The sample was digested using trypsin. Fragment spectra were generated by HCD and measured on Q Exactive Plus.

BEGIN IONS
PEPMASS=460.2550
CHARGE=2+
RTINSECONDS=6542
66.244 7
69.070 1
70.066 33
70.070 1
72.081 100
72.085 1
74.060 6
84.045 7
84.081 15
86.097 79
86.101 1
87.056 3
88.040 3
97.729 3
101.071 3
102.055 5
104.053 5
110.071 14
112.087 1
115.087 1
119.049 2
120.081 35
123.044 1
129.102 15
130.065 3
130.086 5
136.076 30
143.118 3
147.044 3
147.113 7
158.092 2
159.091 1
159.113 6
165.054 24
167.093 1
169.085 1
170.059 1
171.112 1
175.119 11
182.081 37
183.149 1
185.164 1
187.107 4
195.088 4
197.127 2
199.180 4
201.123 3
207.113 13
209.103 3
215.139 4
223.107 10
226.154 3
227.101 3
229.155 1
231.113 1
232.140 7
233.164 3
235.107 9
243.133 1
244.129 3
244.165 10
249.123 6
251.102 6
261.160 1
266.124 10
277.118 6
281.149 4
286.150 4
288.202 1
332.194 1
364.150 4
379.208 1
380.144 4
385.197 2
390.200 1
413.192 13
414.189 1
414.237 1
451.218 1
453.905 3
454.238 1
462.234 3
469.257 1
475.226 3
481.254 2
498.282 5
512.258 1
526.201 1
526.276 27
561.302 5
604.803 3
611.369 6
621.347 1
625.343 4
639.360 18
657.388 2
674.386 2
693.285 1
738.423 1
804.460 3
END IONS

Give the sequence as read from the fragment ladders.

In neutral form, the 2+ precursor at m/z 460.2550 has a mass of 918.495 Da.

b-ion ladder, read starting at the N-terminus, from a single proton (1.007):
b2 195.088: +194.081 = a mass that would fit G + H
b3 266.124: +71.036 = A
b4 413.192: +147.068 = F
b5 526.276: +113.084 = L/I
b6 639.360: +113.084 = L/I
b7 738.423: +99.063 = V
Spacing between the final b ion and MH+ minus water: 163.07 = Y

Reading, N- to C-terminus: [194.081]AFLLVY (unresolved stretches are given as masses). Mass does not tell L from I, so L stands for either.

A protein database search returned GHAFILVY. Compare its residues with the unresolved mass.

Gap 194.081 -> GH (194.080)
Calculated mass 918.496 Da; observed 918.495 Da.

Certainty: very strong
Explained peaks:
72.08 immonium V
86.10 immonium L/I
110.07 immonium H
120.08 immonium F
136.08 immonium Y
167.09 a2
182.08 y1
195.09 b2
209.10 int HA
233.16 int FI-28
261.16 int FI
266.12 b3
281.15 y2
332.19 int AFI
385.20 a4
413.19 b4
469.26 int HAFI
498.28 a5
526.28 b5
611.37 a6
621.35 b6-18
639.36 b6
738.42 b7